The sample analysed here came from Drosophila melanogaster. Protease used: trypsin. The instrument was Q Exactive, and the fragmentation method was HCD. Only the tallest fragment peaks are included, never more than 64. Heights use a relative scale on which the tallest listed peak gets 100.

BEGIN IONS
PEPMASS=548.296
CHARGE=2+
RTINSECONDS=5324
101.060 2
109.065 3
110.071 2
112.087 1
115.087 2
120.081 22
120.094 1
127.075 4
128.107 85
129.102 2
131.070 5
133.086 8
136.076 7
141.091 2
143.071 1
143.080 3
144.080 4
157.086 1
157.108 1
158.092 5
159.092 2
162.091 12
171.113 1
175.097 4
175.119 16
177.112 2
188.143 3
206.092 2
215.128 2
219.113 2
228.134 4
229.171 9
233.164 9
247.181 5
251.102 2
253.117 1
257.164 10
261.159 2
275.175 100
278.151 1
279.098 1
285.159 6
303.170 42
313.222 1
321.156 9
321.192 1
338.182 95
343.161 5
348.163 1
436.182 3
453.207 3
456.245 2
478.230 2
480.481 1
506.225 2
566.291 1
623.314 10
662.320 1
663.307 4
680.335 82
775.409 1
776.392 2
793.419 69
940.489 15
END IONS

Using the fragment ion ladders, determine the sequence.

With m/z 548.296 and charge 2+, the precursor has a neutral mass of 1094.577 Da.

y ladder, read from the C-terminal end, beginning with water plus a proton (19.018):
y1 175.119: +156.101 = R
y2 338.182: +163.063 = Y
y3 453.207: +115.025 = D
y4 566.291: +113.084 = L/I
y5 623.314: +57.023 = G
y6 680.335: +57.021 = G
y7 793.419: +113.084 = L/I
y8 940.489: +147.070 = F
MH+ minus the last y ion: 155.10 = L/I with the terminal +42.01

It matches (+42.01)-LFIGGLDYR, which is 1094.576 Da by calculation. The steps do not tell L from I, so the letters chosen there are not shown by the ladders.

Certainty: 85%
Matched peaks:
mz,ion
112.087,immonium R-17
120.081,immonium F
128.107,a1
136.076,immonium Y
157.108,y1-18
158.092,y1-17
171.113,int. IG
175.119,y1
228.134,int. IGG
233.164,int. FI-28
251.102,int. DY-28
261.159,int. FI
275.175,a2
279.098,int. DY
285.159,b2-18
303.170,b2
321.156,y2-17
338.182,y2
343.161,int. GGLD
436.182,y3-17
453.207,y3
566.291,y4
623.314,y5
662.320,y6-18
663.307,y6-17
680.335,y6
775.409,y7-18
776.392,y7-17
793.419,y7
940.489,y8